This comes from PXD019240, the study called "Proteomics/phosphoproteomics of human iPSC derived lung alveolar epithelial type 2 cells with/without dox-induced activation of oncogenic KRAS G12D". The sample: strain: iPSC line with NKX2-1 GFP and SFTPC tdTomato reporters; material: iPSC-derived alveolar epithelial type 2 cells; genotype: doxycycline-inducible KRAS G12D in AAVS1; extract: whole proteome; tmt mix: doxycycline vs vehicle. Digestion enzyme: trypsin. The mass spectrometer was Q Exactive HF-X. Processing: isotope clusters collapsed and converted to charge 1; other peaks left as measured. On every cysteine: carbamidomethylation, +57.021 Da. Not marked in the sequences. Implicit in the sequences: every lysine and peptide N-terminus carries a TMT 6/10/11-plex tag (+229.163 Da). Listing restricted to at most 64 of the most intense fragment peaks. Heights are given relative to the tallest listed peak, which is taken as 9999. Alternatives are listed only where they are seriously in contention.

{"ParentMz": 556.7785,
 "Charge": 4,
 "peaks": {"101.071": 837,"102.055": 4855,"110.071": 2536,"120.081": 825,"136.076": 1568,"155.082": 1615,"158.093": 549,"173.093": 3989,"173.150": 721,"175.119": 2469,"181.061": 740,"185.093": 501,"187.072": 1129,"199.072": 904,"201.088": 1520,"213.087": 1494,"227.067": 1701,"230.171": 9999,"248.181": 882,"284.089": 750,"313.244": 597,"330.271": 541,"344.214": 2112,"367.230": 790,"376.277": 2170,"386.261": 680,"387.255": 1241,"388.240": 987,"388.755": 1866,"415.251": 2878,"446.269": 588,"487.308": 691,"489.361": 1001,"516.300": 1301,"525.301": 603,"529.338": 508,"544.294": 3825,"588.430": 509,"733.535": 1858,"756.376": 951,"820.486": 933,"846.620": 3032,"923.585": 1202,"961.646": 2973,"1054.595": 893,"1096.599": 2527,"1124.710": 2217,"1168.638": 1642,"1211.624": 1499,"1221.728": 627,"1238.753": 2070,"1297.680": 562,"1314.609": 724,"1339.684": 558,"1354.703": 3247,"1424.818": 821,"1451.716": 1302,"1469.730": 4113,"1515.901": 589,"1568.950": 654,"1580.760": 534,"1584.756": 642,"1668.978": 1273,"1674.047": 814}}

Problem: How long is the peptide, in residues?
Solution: Residues: 15.

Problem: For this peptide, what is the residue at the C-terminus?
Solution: R, that is, arginine.

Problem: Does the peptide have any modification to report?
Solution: No modifications to list.

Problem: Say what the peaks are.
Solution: 175.119 (y1+) | 820.486 (y5+) | 1096.599 (y7+) | 1211.624 (y8+) | 1339.684 (y9+) | 344.214 (b1+) | 415.251 (b2+) | 544.294 (b3+) | 756.376 (b5+) | 158.093 (y1-NH3+) | 387.255 (a2+) | 516.300 (a3+) | 101.071 (immonium Q) | 102.055 (immonium E) | 120.081 (immonium F) | 230.171 (intact tag)

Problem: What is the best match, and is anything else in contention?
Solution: NAEPDEQDFEKSNSR 0.99

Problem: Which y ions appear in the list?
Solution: y1, y5, y7, y8 and y9.

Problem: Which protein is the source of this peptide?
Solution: Elongin-A (ELOA, Q14241), residues 81 to 95.

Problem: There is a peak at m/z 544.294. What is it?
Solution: The signal at m/z 544.294 corresponds to b3+, namely the first 3 residues (NAE), charge 1+.

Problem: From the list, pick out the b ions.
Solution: b1, b2, b3 and b5.